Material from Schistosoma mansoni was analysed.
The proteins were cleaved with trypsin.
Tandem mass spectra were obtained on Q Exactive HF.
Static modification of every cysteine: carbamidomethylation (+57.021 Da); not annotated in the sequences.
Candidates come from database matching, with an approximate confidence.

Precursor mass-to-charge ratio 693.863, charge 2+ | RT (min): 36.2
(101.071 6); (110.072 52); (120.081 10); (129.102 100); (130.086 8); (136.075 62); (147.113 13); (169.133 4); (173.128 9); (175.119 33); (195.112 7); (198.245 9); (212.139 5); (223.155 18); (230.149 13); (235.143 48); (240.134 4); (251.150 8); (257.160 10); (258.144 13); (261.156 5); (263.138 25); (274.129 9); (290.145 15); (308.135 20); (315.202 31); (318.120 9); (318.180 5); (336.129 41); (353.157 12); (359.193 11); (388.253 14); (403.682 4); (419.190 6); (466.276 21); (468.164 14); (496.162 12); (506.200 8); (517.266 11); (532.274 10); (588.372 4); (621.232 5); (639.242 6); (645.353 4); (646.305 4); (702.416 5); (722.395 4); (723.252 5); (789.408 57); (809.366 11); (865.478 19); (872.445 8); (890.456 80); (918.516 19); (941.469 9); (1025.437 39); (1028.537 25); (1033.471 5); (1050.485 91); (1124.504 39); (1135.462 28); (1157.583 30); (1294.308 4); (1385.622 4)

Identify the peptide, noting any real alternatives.
TKEYYNSILQK
Certainty: very high
Other possibilities: nothing close

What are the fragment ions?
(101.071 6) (imm(Q)); (110.072 52) (?); (120.081 10) (?); (129.102 100) (y1-H2O); (130.086 8) (y1-NH3); (136.075 62) (imm(Y)); (147.113 13) (y1); (169.133 4) (?); (173.128 9) (?); (175.119 33) (?); (195.112 7) (?); (198.245 9) (?); (212.139 5) (b2-H2O); (223.155 18) (?); (230.149 13) (b2); (235.143 48) (?); (240.134 4) (?); (251.150 8) (?); (257.160 10) (y2-H2O); (258.144 13) (y2-NH3); (261.156 5) (?); (263.138 25) (?); (274.129 9) (?); (290.145 15) (?); (308.135 20) (?); (315.202 31) (?); (318.120 9) (?); (318.180 5) (?); (336.129 41) (?); (353.157 12) (?); (359.193 11) (b3); (388.253 14) (y3); (403.682 4) (?); (419.190 6) (?); (466.276 21) (?); (468.164 14) (?); (496.162 12) (?); (506.200 8) (?); (517.266 11) (?); (532.274 10) (?); (588.372 4) (y5); (621.232 5) (?); (639.242 6) (?); (645.353 4) (?); (646.305 4) (?); (702.416 5) (y6); (722.395 4) (?); (723.252 5) (?); (789.408 57) (?); (809.366 11) (?); (865.478 19) (y7); (872.445 8) (?); (890.456 80) (?); (918.516 19) (?); (941.469 9) (?); (1025.437 39) (?); (1028.537 25) (y8); (1033.471 5) (?); (1050.485 91) (?); (1124.504 39) (?); (1135.462 28) (?); (1157.583 30) (y9); (1294.308 4) (?); (1385.622 4) (?)
Looks chimeric with: VYVDTYESDPAK, 2+, precursor 693.82. Ions: 263.138 b2 | 315.202 y3 | 646.305 y6 | 809.366 y7 | 1025.437 y9 | 1124.504 y10